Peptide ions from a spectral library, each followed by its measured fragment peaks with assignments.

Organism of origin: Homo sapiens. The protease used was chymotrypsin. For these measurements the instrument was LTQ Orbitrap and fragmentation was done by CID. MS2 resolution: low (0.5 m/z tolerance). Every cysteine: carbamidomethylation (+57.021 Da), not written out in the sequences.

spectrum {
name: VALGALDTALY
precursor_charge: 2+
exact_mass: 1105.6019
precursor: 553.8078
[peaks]
1. (165.1,3)
2. (182.0,18) y1
3. (287.9,1)
4. (295.2,5) y2
5. (366.2,2)
6. (384.2,3) a5
7. (397.8,1)
8. (401.1,7)
9. (412.2,10) b5
10. (463.2,3)
11. (467.1,4) y4
12. (479.3,1)
13. (480.4,2)
14. (490.2,1)
15. (492.4,1)
16. (497.3,3) a6
17. (500.2,1)
18. (501.2,2)
19. (507.4,3) b6-18
20. (508.4,2)
21. (509.4,2)
22. (517.3,3)
23. (518.3,5)
24. (519.3,2)
25. (522.3,1)
26. (523.3,2)
27. (525.2,35) b6
28. (582.3,19) y5
29. (622.1,2) b7-18
30. (640.3,7) b7
31. (677.3,2) y6-18
32. (695.2,18) y6
33. (741.3,6) b8
34. (794.3,4) b9-18
35. (810.5,1)
36. (812.3,19) b9
37. (823.3,3) y8
38. (877.4,2)
39. (907.4,10) b10-18
40. (925.4,100) b10
}
P(correct): 0.99

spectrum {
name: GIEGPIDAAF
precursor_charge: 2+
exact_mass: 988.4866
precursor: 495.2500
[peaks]
1. (166.0,29) y1
2. (171.1,3) b2
3. (187.1,3)
4. (237.1,9) y2
5. (258.0,16)
6. (300.2,4) b3
7. (308.3,4)
8. (342.3,4)
9. (353.5,5)
10. (395.0,3)
11. (398.6,3)
12. (405.2,3)
13. (412.7,8)
14. (421.2,4)
15. (423.1,50) y4
16. (432.3,4)
17. (436.2,4) b5-18
18. (449.3,3)
19. (450.2,3)
20. (454.0,4)
21. (458.0,4)
22. (459.2,8)
23. (460.2,9)
24. (468.1,3)
25. (549.2,6) b6-18
26. (567.2,100) b6
27. (568.3,8) b6 isotope
28. (606.6,3)
29. (633.3,11) y6
30. (649.4,3)
31. (654.1,3)
32. (682.3,19) b7
33. (690.2,30) y7
34. (706.5,3)
35. (735.3,3) b8-18
36. (753.5,17) b8
37. (806.4,12) b9-18
38. (819.4,7) y8
39. (824.4,93) b9
40. (825.4,9) b9 isotope
}
P(correct): 0.99

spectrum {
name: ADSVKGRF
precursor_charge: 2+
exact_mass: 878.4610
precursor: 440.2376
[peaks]
1. (141.1,5)
2. (159.0,11) a2
3. (187.1,8) b2
4. (232.2,5)
5. (245.7,7)
6. (254.1,9) y4^2
7. (256.1,17) b3-18
8. (264.8,5)
9. (273.9,28)
10. (303.5,5)
11. (309.1,7)
12. (310.1,4)
13. (327.1,20)
14. (331.3,5)
15. (338.3,10) y6-18^2
16. (342.3,9)
17. (347.4,100) y6^2
18. (348.6,5)
19. (355.1,7) b4-18
20. (357.8,32) b7^2
21. (359.3,6)
22. (360.3,8)
23. (366.8,54)
24. (376.4,17)
25. (379.2,59) y3
26. (380.3,11) y3 isotope
27. (387.7,72)
28. (391.7,4)
29. (395.9,15)
30. (400.9,11)
31. (404.9,26) y7^2
32. (410.2,5)
33. (413.4,6)
34. (490.4,4)
35. (507.3,97) y4
36. (508.3,25) y4 isotope
37. (606.4,18) y5
38. (607.4,4) y5 isotope
39. (693.3,11) y6
40. (694.4,5) y6 isotope
}
P(correct): 0.99

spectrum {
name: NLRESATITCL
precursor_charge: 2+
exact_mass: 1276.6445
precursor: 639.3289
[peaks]
1. (257.1,7)
2. (262.0,28)
3. (292.1,18) y2
4. (313.3,9)
5. (393.2,38) y3
6. (434.4,7)
7. (475.8,10)
8. (494.2,29)
9. (499.4,10)
10. (502.2,6)
11. (506.2,13) y4
12. (508.5,10)
13. (555.8,19)
14. (559.7,8)
15. (564.8,22)
16. (565.6,9)
17. (573.7,16)
18. (574.4,7)
19. (598.4,8)
20. (599.8,7)
21. (602.2,8)
22. (603.6,12)
23. (604.2,9)
24. (607.2,39) y5
25. (608.2,12) y5 isotope
26. (671.4,27) b6
27. (735.5,7)
28. (766.3,15)
29. (772.3,23) b7
30. (784.5,16)
31. (867.3,12) b8-18
32. (884.8,17)
33. (885.5,100) b8
34. (886.4,22) b8 isotope
35. (968.5,10) b9-18
36. (986.4,50) b9
37. (987.5,13) b9 isotope
38. (1021.4,8)
39. (1022.3,8)
40. (1050.6,7) y9
}
P(correct): 0.99

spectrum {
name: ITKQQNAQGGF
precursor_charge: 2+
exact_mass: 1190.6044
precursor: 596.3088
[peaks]
1. (280.2,30) y3
2. (390.3,45) y4-18
3. (391.3,20)
4. (408.2,37) y4
5. (448.2,17)
6. (471.4,33) b4
7. (476.7,23)
8. (479.2,54) y5
9. (489.4,18) y9^2
10. (495.8,45)
11. (496.6,25)
12. (505.1,40)
13. (506.0,17)
14. (514.6,17)
15. (523.2,24)
16. (524.0,17)
17. (524.9,29)
18. (539.6,20)
19. (543.3,19)
20. (561.2,26)
21. (564.3,19)
22. (565.1,24)
23. (567.0,17)
24. (570.3,21)
25. (698.5,17)
26. (702.6,27)
27. (713.4,52) b6
28. (714.5,23) b6 isotope
29. (767.5,38)
30. (784.4,73) b7
31. (785.4,22) b7 isotope
32. (849.5,34) y8
33. (850.4,20) y8 isotope
34. (895.4,24) b8-17
35. (912.6,100) b8
36. (913.6,36) b8 isotope
37. (960.5,24) y9-17
38. (977.5,73) y9
39. (978.6,44) y9 isotope
40. (1078.5,19) y10
}
P(correct): 0.99